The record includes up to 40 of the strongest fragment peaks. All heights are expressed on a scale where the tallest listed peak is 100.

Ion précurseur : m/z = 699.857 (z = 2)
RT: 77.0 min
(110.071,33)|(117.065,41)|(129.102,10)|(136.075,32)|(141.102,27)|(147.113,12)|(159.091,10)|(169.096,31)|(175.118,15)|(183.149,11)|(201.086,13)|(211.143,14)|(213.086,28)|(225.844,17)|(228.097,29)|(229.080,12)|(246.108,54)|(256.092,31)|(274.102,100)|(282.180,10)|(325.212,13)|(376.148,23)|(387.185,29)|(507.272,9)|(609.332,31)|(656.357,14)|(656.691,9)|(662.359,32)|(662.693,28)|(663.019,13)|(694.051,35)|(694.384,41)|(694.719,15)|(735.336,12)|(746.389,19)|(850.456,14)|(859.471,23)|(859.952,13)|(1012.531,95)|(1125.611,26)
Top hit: [Carbamidomethyl]-SELPDYYLTIK (confidence 30%); else SE[Carbamidomethyl]LPDYYLTIK (confidence 10%)
These differ only in where the modification sits.
Measured neutral mass: 1397.699 Da
Fragment matches under the best match:
(110.071,33) n/a|(117.065,41) a1|(129.102,10) y1-H2O|(136.075,32) imm Y|(141.102,27) n/a|(147.113,12) y1|(159.091,10) n/a|(169.096,31) n/a|(175.118,15) n/a|(183.149,11) int. LP-CO|(201.086,13) n/a|(211.143,14) int. LP|(213.086,28) int. PD|(225.844,17) n/a|(228.097,29) n/a|(229.080,12) n/a|(246.108,54) a2|(256.092,31) b2-H2O|(274.102,100) b2|(282.180,10) n/a|(325.212,13) n/a|(376.148,23) int. PDY|(387.185,29) b3|(507.272,9) n/a|(609.332,31) n/a|(656.357,14) n/a|(656.691,9) n/a|(662.359,32) n/a|(662.693,28) n/a|(663.019,13) n/a|(694.051,35) n/a|(694.384,41) n/a|(694.719,15) n/a|(735.336,12) n/a|(746.389,19) n/a|(850.456,14) n/a|(859.471,23) n/a|(859.952,13) n/a|(1012.531,95) y8|(1125.611,26) y9

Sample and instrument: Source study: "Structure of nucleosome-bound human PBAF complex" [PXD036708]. Species sampled: Homo sapiens. Recorded for this sample: strain: Expi293F; material: purified recombinant PBAF complex bound to acetylated nucleosome; treatment: DSS cross-linking with ADP-BeF3. Digestion of the proteins employed trypsin. Fragment spectra were generated by HCD and measured on Q Exactive.